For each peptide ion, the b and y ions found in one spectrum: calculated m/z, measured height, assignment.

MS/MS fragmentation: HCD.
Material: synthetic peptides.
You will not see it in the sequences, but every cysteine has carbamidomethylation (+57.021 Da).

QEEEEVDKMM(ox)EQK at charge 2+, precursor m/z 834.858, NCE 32
(147.113, 58) "y1"; (258.108, 92) "b2"; (275.171, 69) "y2"; (387.151, 50) "b3"; (404.214, 19) "y3"
(516.194, 17) "b4"; (551.249, 39) "y4"; (577.265, 11) "y9++"; (641.786, 17) "y10++"; (645.236, 22) "b5"
(682.290, 56) "y5"; (706.308, 25) "y11++"; (744.305, 11) "b6"; (761.805, 17) "b12++"; (770.829, 19) "y12++"
(810.385, 83) "y6"; (859.332, 8) "b7"; (925.412, 100) "y7"; (1024.480, 58) "y8"; (1118.467, 14) "b9"
(1153.523, 44) "y9"; (1265.502, 8) "b10"; (1282.565, 28) "y10"; (1394.545, 14) "b11"; (1411.608, 39) "y11"

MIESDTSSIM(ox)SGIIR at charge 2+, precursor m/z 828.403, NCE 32
(175.119, 21) "y1"; (245.132, 100) "b2"; (288.203, 18) "y2"; (458.309, 17) "y4"; (461.206, 9) "b4"
(545.341, 31) "y5"; (576.233, 7) "b5"; (677.281, 4) "b6"; (692.376, 51) "y6"; (805.460, 27) "y7"
(892.492, 56) "y8"; (979.524, 65) "y9"; (1080.572, 60) "y10"; (1195.599, 41) "y11"; (1282.631, 81) "y12"
(1411.673, 77) "y13"

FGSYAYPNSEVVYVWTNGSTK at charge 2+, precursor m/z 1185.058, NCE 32
(147.113, 2) "y1"; (205.097, 12) "b2"; (248.160, 5) "y2"; (292.129, 22) "b3"; (335.193, 4) "y3"
(392.214, 13) "y4"; (455.193, 8) "b4"; (506.257, 23) "y5"; (526.230, 25) "b5"; (607.305, 43) "y6"
(689.293, 8) "b6"; (793.384, 100) "y7"; (840.915, 7) "y15++"; (892.452, 43) "y8"; (922.447, 10) "y16++"
(1039.497, 1) "y18++"; (1055.516, 57) "y9"; (1154.584, 34) "y10"; (1253.652, 19) "y11"; (1382.695, 8) "y12"
(1469.727, 10) "y13"; (1583.770, 6) "y14"; (1680.823, 96) "y15"; (1843.886, 9) "y16"; (1914.923, 2) "y17"

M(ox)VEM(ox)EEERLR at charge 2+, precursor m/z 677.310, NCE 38
(175.119, 100) "y1"; (247.111, 27) "b2"; (288.203, 29) "y2"; (351.698, 28) "y5++"; (376.154, 20) "b3"
(416.220, 17) "y6++"; (444.304, 33) "y3"; (489.737, 14) "y7++"; (554.259, 6) "y8++"; (573.347, 31) "y4"
(603.793, 13) "y9++"; (702.389, 24) "y5"; (831.432, 9) "y6"

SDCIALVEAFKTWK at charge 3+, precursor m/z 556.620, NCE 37
(147.113, 29) "y1"; (203.066, 56) "b2"; (333.192, 27) "y2"; (355.205, 2) "y5++"; (363.097, 69) "b3"
(390.724, 9) "y6++"; (434.240, 53) "y3"; (455.245, 13) "y7++"; (476.181, 4) "b4"; (504.779, 33) "y8++"
(547.218, 11) "b5"; (561.321, 16) "y9++"; (562.335, 38) "y4"; (596.840, 21) "y10++"; (653.382, 4) "y11++"
(660.302, 4) "b6"; (709.403, 39) "y5"; (733.397, 2) "y12++"; (780.440, 68) "y6"; (909.483, 100) "y7"
(1008.551, 61) "y8"; (1121.635, 17) "y9"; (1192.672, 20) "y10"

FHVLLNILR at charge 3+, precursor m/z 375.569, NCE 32
(175.119, 58) "y1"; (201.147, 2) "y3++"; (285.135, 86) "b2"; (288.203, 71) "y2"; (384.203, 100) "b3"
(401.287, 28) "y3"; (497.287, 29) "b4"; (515.330, 31) "y4"; (610.371, 7) "b5"; (628.414, 2) "y5"
(724.414, 3) "b6"

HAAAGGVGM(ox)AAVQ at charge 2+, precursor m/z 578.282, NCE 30
(147.076, 69) "y1"; (209.103, 3) "b2"; (246.145, 39) "y2"; (280.140, 2) "b3"; (311.159, 6) "b8++"
(317.182, 3) "y3"; (351.178, 4) "b4"; (384.677, 100) "b9++"; (408.199, 2) "b5"; (420.195, 81) "b10++"
(455.714, 21) "b11++"; (465.220, 3) "b6"; (505.248, 1) "b12++"; (564.289, 14) "b7"; (621.310, 14) "b8"
(768.346, 17) "b9"; (839.383, 18) "b10"; (910.420, 49) "b11"; (1009.488, 28) "b12"

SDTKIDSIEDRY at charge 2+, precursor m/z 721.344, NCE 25
(432.209, 10) "b4"; (545.293, 30) "b5"; (569.791, 30) "y9++"; (620.314, 100) "y10++"; (630.807, 10) "b11++"
(660.320, 20) "b6"; (782.368, 40) "y6"; (897.395, 80) "y7"; (1010.479, 70) "y8"

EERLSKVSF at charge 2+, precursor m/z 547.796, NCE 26
(166.086, 20) "y1"; (253.118, 100) "y2"; (259.092, 1) "b2"; (352.187, 13) "y3"; (372.206, 4) "b6++"
(415.194, 3) "b3"; (418.753, 9) "y7++"; (421.740, 59) "b7++"; (465.256, 80) "b8++"; (480.282, 2) "y4"
(483.274, 55) "y8++"; (528.278, 5) "b4"; (567.314, 4) "y5"; (615.310, 9) "b5"; (680.398, 3) "y6"
(743.405, 46) "b6"; (842.473, 87) "b7"; (929.505, 3) "b8"

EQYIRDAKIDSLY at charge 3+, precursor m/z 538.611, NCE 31
(182.081, 100) "y1"; (258.108, 10) "b2"; (295.165, 3) "y2"; (540.788, 3) "y9++"; (597.330, 7) "y10++"
(616.817, 3) "b10++"; (660.333, 7) "b11++"; (678.862, 21) "y11++"

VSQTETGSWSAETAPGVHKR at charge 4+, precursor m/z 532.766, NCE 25
(175.119, 3) "y1"; (187.108, 6) "b2"; (347.211, 17) "y6++"; (355.865, 4) "y10+++"; (382.730, 10) "y7++"
(384.876, 5) "y11+++"; (416.214, 3) "b4"; (433.254, 26) "y8++"; (440.273, 3) "y3"; (446.902, 12) "y12+++"
(497.775, 50) "y9++"; (528.602, 2) "y15+++"; (533.294, 100) "y10++"; (545.257, 5) "b5"; (576.810, 78) "y11++"
(646.304, 2) "b6"; (669.849, 21) "y12++"; (693.415, 24) "y6"; (703.326, 3) "b7"; (713.365, 6) "y13++"
(741.876, 8) "y14++"; (764.453, 3) "y7"; (790.358, 9) "b8"; (792.400, 6) "y15++"; (865.500, 4) "y8"
(907.445, 5) "y17++"

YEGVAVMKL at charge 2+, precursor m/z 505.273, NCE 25
(132.102, 7) "y1"; (260.197, 12) "y2"; (293.113, 54) "b2"; (350.135, 14) "b3"; (391.237, 12) "y3"
(439.726, 2) "b8++"; (449.203, 7) "b4"; (490.306, 9) "y4"; (520.240, 5) "b5"; (561.343, 33) "y5"
(619.309, 5) "b6"; (660.411, 5) "y6"; (717.433, 100) "y7"; (750.349, 4) "b7"; (846.475, 22) "y8"
(878.444, 2) "b8"

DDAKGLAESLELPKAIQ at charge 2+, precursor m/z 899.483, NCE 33
(147.076, 42) "y1"; (231.061, 16) "b2"; (260.160, 15) "y2"; (302.098, 8) "b3"; (331.198, 4) "y3"
(430.193, 7) "b4"; (444.209, 1) "b9++"; (459.293, 9) "y4"; (487.215, 22) "b5"; (556.345, 100) "y5"
(565.272, 3) "b11++"; (600.299, 22) "b6"; (669.429, 17) "y6"; (671.336, 12) "b7"; (734.388, 1) "b14++"
(748.938, 6) "y14++"; (769.907, 26) "b15++"; (784.456, 8) "y15++"; (798.472, 6) "y7"; (800.378, 9) "b8"
(826.449, 11) "b16++"; (841.970, 2) "y16++"; (887.411, 5) "b9"; (911.556, 3) "y8"; (998.588, 10) "y9"
(1000.495, 5) "b10"; (1127.631, 7) "y10"; (1129.537, 14) "b11"; (1198.668, 13) "y11"; (1242.621, 19) "b12"
(1311.752, 3) "y12"; (1368.773, 10) "y13"